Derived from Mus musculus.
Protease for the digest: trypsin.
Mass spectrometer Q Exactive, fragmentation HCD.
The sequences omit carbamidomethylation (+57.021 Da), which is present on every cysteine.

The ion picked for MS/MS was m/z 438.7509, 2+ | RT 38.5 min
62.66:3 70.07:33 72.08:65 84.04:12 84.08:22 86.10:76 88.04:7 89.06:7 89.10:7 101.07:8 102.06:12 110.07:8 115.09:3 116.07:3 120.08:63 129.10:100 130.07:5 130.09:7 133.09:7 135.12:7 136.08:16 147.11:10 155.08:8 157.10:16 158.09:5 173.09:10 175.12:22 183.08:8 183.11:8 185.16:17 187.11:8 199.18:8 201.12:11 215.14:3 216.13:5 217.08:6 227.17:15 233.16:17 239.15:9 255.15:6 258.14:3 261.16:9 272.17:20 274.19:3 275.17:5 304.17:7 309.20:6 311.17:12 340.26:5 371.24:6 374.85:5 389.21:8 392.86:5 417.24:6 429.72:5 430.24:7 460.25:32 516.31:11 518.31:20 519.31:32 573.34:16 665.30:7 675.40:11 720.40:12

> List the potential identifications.
GVFLANQK 99%

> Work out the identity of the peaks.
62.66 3 n/a
70.07 33 n/a
72.08 65 V immonium
84.04 12 Q-NH3 immonium
84.08 22 K-NH3 immonium
86.10 76 L/I immonium
88.04 7 n/a
89.06 7 n/a
89.10 7 n/a
101.07 8 Q immonium
102.06 12 n/a
110.07 8 n/a
115.09 3 n/a
116.07 3 n/a
120.08 63 F immonium
129.10 100 a_2
130.07 5 n/a
130.09 7 y_1-NH3
133.09 7 n/a
135.12 7 n/a
136.08 16 n/a
147.11 10 y_1
155.08 8 n/a
157.10 16 b_2
158.09 5 n/a
173.09 10 n/a
175.12 22 n/a
183.08 8 n/a
183.11 8 n/a
185.16 17 n/a
187.11 8 n/a
199.18 8 n/a
201.12 11 n/a
215.14 3 n/a
216.13 5 n/a
217.08 6 n/a
227.17 15 n/a
233.16 17 int(FL-CO)
239.15 9 n/a
255.15 6 n/a
258.14 3 y_2-NH3
261.16 9 int(FL)
272.17 20 n/a
274.19 3 n/a
275.17 5 y_2
304.17 7 b_3
309.20 6 n/a
311.17 12 n/a
340.26 5 n/a
371.24 6 n/a
374.85 5 n/a
389.21 8 y_3
392.86 5 n/a
417.24 6 b_4
429.72 5 n/a
430.24 7 prec-NH3++
460.25 32 y_4
516.31 11 n/a
518.31 20 n/a
519.31 32 n/a
573.34 16 y_5
665.30 7 n/a
675.40 11 n/a
720.40 12 y_6

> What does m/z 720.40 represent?
m/z 720.40 corresponds to y_6, i.e. the last 6 residues (FLANQK), charge 1+.